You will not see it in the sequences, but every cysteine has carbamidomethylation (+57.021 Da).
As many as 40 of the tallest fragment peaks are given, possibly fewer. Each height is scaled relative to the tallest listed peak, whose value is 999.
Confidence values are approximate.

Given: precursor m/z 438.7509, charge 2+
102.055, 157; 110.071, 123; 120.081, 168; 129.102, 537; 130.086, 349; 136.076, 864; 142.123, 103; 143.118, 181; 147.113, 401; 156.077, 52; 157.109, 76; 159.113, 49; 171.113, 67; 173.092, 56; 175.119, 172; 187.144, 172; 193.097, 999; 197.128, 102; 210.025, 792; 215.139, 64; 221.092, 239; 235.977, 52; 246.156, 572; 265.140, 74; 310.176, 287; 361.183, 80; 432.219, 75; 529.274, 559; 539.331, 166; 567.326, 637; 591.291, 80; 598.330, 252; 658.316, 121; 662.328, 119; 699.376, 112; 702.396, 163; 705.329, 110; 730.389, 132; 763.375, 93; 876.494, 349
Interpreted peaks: no assignments
Leading candidate: unidentified
Observed mass: 875.487 Da

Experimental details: The proteins were cleaved with trypsin. Recorded on Orbitrap Fusion. Peaks come from MaxQuant's processed lists, in which most multiply charged fragments are given as 1+.